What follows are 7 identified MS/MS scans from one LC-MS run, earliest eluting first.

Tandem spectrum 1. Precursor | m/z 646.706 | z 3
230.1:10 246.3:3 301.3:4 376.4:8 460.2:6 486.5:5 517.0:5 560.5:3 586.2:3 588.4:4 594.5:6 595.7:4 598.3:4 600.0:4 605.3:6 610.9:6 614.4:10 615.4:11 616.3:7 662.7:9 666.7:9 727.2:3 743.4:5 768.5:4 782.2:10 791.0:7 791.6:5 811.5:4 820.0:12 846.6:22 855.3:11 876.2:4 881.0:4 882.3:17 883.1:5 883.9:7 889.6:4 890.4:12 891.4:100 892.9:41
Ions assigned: 376.4 (y1 +K[+229.1629]) | 517.0 (y5++) | 662.7 (y7++ +QY) | 727.2 (y8++ +E) | 791.0 (y10++ +GA) | 301.3 (b1 +[+229.1629]-A) | 486.5 (b4 +GGA) | 615.4 (b5 +E) | 743.4 (b6 +Q) | 782.2 (b11++ or y10-H2O++)
ID: [+229.1629]-AGGAEQYNANK[+229.1629]K[+229.1629]
Confidence: 0.99

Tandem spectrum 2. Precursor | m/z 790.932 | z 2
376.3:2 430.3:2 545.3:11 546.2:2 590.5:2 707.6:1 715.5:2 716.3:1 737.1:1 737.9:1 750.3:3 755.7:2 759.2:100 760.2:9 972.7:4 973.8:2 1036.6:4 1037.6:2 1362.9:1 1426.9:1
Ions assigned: 376.3 (y1 +K[+229.1629]) | 590.5 (y3 +TL) | 1036.6 (y7) | 430.3 (b2 +[+229.1629]-AE) | 545.3 (b3 +D) | 715.5 (b5 +GL) | 546.2 (b3 isotope) | 1037.6 (y7 isotope)
ID: [+229.1629]-AEDGLM[+15.9949]ETLK[+229.1629]
Confidence: 0.90

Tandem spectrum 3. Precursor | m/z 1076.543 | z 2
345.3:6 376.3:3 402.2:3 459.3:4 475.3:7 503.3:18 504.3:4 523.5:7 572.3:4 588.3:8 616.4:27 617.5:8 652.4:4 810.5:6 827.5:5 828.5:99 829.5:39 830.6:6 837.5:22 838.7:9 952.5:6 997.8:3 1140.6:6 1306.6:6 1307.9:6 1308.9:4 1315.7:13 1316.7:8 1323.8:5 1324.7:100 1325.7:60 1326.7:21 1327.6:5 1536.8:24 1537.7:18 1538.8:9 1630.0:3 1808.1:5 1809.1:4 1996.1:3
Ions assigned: 376.3 (y1 +K[+229.1629]) | 523.5 (y2 +F) | 652.4 (y3 +E) | 837.5 (y5 +NA) | 952.5 (y6 +D) | 1140.6 (y8 +ST) | 1324.7 (y10 +PS) | 1536.8 (y12 +PD) | 1808.1 (y15 +GTL) | 345.3 (b1 +[+229.1629]-D) | 402.2 (b2 +G) | 503.3 (b3 +T) | 616.4 (b4 +L) | 828.5 (b6 +PD) | 1315.7 (b11) | 1630.0 (b14 +NAE) | 1306.6 (y10-H2O) | 810.5 (b6-H2O) | 475.3 (a3) | 588.3 (a4) | 504.3 (b3 isotope) | 617.5 (b4 isotope) | 829.5 (b6 isotope) | 838.7 (y5 isotope) | 1316.7 (b11 isotope) | 1325.7 (y10 isotope) | 1537.7 (y12 isotope) | 1809.1 (y15 isotope)
ID: [+229.1629]-DGTLPDPSSTDNAEFK[+229.1629]
Confidence: 0.99

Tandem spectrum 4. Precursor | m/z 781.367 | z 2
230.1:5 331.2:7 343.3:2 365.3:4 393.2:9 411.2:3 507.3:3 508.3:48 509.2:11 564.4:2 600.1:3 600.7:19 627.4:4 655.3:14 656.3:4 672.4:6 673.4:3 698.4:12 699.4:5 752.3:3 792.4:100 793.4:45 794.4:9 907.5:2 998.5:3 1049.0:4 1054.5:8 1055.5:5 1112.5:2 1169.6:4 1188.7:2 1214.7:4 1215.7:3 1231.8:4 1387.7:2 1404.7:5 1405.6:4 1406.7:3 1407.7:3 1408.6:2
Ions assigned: 564.4 (y5) | 792.4 (y7 +PM) | 907.5 (y8 +D) | 1054.5 (y9 +F) | 1169.6 (y10 +D) | 393.2 (b1 +[+229.1629]-Y) | 508.3 (b2 +D) | 655.3 (b3 +F) | 998.5 (b6 +DPM) | 1112.5 (b7 +N) | 1387.7 (b10 +FAG) | 752.3 (b4-H2O) | 365.3 (a1) | 627.4 (a3) | 509.2 (b2 isotope) | 656.3 (b3 isotope) | 793.4 (y7 isotope) | 1055.5 (y9 isotope)
ID: [+229.1629]-YDFDPMNFAGR
Confidence: 0.99

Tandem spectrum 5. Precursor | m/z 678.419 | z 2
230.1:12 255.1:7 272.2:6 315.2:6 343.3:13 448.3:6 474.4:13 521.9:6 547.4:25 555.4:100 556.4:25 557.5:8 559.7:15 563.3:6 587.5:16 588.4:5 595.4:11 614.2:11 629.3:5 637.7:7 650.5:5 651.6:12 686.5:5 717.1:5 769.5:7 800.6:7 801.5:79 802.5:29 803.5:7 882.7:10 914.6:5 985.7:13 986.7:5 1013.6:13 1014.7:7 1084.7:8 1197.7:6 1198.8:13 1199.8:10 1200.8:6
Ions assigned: 272.2 (y2 +PR) | 555.4 (y5 +IAV) | 769.5 (y7 +VD) | 882.7 (y8 +L) | 1013.6 (y9 +M) | 343.3 (b1 +[+229.1629]-L) | 474.4 (b2 +M) | 587.5 (b3 +L) | 686.5 (b4 +V) | 801.5 (b5 +D) | 914.6 (b6 +I) | 985.7 (b7 +A) | 1084.7 (b8 +V) | 315.2 (a1) | 556.4 (y5 isotope) | 588.4 (b3 isotope) | 802.5 (b5 isotope) | 986.7 (b7 isotope) | 1014.7 (y9 isotope)
ID: [+229.1629]-LMLVDIAVPR
Confidence: 0.99

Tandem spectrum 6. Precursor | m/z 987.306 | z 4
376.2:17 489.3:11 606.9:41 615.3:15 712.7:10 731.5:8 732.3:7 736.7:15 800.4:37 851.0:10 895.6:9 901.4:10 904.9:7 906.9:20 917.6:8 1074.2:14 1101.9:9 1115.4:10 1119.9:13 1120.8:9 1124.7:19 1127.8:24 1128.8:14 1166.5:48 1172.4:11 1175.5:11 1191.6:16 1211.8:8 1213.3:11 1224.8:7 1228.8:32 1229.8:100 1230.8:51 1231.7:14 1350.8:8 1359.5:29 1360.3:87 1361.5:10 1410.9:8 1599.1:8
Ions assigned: 376.2 (y1 +K[+229.1629]) | 489.3 (y2 +I) | 731.5 (y4 +EI) | 917.6 (y6 +DA) | 1127.8 (y8 +PL) | 1228.8 (y9 +T) | 1599.1 (y13) | 800.4 (y13++) | 901.4 (y15++ +TT) | 1359.5 (y24++) | 1229.8 (b10) | 1115.4 (b20-H2O++) | 615.3 (y9++ or b10++) | 712.7 (b5 or b12++) | 1211.8 (b10-H2O or y9-NH3) | 1230.8 (b10 isotope)
ID: [+229.1629]-ALQGLGEETTPPVPLTAQLTTPSSVTPLDAEIIK[+229.1629]
Confidence: 0.90

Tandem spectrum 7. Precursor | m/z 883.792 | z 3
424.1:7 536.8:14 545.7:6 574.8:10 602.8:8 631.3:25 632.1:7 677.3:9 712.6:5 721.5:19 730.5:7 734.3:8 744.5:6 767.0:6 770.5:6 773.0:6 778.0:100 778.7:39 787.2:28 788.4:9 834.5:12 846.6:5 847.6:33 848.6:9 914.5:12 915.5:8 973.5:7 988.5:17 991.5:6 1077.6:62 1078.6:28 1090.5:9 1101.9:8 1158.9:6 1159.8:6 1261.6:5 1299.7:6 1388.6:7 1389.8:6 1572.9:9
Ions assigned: 1077.6 (y10) | 1388.6 (y13 +PTL) | 677.3 (b4) | 734.3 (b5 +G) | 847.6 (b6 +I) | 991.5 (b8 +GS) | 1090.5 (b9 +V) | 1261.6 (b12 +GGG) | 631.3 (b12++) | 730.5 (b14++ +PT) | 1572.9 (b15 +L) | 787.2 (b15++) | 1101.9 (b21++) | 1158.9 (b22++ +L) | 973.5 (b8-H2O) | 721.5 (b14-H2O++) | 778.0 (b15-H2O++) | 848.6 (b6 isotope) | 1078.6 (y10 isotope) | 1389.8 (y13 isotope)
ID: [+229.1629]-GQVYGIGSVGGGPTLPSFGELLDEA
Confidence: 0.90

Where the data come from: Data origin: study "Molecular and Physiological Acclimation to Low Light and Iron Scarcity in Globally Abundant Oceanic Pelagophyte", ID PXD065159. Species sampled: Pelagomonas calceolata. The sample: strain: CCMP1756; material: cells; medium: Aquil synthetic seawater; mixed conditions: iron replete, deplete and resupply at high and low light, day and night, plus pooled reference; fraction: 10. The digest was prepared with trypsin. The spectra come from LTQ Orbitrap Velos, and fragmentation was by CID. Fragment masses are of low resolution, good to about 0.5 m/z.